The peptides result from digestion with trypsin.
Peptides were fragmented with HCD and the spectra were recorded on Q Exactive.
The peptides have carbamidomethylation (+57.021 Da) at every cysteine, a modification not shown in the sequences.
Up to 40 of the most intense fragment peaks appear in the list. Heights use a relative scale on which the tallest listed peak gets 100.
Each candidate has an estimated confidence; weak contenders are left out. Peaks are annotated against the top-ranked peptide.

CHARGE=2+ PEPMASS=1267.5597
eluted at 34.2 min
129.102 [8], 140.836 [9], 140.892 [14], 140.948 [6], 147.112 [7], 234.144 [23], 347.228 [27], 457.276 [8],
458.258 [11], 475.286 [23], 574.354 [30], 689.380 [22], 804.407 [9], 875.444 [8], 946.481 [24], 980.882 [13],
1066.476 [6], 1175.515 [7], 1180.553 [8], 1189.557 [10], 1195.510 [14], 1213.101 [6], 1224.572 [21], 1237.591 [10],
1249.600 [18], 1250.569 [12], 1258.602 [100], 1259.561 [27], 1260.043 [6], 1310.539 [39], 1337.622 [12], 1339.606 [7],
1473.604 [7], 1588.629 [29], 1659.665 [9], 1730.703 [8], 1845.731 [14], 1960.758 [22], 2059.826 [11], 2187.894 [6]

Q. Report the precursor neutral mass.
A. Neutral mass: 2533.105 Da; formula: (m/z − 1.00728) × 2.

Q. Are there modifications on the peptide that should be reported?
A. No modifications to list.

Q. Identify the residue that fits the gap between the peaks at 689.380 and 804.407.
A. It works out to 115.027, which fits aspartate (D) (residue mass 115.027).

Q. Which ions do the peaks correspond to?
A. [(147.112, "y1"), (234.144, "y2"), (347.228, "y3"), (475.286, "y4"), (574.354, "y5"), (689.380, "y6"), (804.407, "y7"), (875.444, "y8"), (946.481, "y9"), (1224.572, "y11"), (1339.606, "y12"), (1066.476, "b10"), (1195.510, "b11"), (1310.539, "b12"), (1473.604, "b13"), (1588.629, "b14"), (1659.665, "b15"), (1730.703, "b16"), (1845.731, "b17"), (1960.758, "b18"), (980.882, "b18++"), (2059.826, "b19"), (2187.894, "b20"), (129.102, "y1-H2O"), (457.276, "y4-H2O"), (458.258, "y4-NH3")]

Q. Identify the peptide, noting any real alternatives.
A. GQSGTYGCRVEDYDAADDVQLSK
ID confidence: 99%
Alternative assignments: none close

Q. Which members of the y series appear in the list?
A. y1, y2, y3, y4, y5, y6, y7, y8, y9, y11 and y12.

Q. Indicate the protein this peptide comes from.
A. Basal cell adhesion molecule (BCAM, P50895), residues 330 to 352.

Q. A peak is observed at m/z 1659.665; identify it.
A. For m/z 1659.665, the assignment is b15: the first 15 residues (GQSGTYGCRVEDYDA), charge 1+.

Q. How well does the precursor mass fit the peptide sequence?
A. Against the calculated m/z of 1267.5586, the error is +0.8 ppm.